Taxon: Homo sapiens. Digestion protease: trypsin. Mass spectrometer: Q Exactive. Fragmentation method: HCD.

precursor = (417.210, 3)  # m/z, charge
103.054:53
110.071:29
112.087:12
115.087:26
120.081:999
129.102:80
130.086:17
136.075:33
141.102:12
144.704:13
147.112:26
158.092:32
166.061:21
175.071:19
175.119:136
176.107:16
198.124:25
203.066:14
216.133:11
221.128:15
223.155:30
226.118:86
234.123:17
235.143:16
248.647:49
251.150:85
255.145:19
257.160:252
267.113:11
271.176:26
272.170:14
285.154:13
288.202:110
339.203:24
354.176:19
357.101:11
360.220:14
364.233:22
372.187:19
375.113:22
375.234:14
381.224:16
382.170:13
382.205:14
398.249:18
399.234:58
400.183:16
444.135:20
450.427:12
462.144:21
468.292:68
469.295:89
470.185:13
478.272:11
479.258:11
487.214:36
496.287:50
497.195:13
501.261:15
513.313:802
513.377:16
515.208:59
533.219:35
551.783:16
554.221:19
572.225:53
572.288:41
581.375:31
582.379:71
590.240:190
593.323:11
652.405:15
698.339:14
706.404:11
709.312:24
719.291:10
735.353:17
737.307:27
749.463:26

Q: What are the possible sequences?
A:
1. KSSDDGFPQIR (secure, 99%)

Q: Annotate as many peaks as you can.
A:
112.087: immonium R-NH3
120.081: immonium F
158.092: y1-NH3
175.071: int. SS
175.119: y1
198.124: b2-H2O
203.066: int. SD
216.133: b2
226.118: int. PQ
248.647: y4-NH3²⁺
257.160: y4²⁺
267.113: b5²⁺
271.176: y2-NH3
285.154: b3-H2O
288.202: y2
339.203: int. PQI
375.113: int. SDDG
398.249: y3-H2O
399.234: y3-NH3
400.183: b4-H2O
496.287: y4-NH3
513.313: y4
515.208: b5-H2O
533.219: b5
572.225: b6-H2O
590.240: b6
709.312: a7
719.291: b7-H2O
737.307: b7

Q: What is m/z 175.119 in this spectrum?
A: m/z 175.119 is due to y1, that is, the last residue (R), charge 1+.

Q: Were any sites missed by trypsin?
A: 1 (after K1).

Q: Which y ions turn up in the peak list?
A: y1, y2 and y4.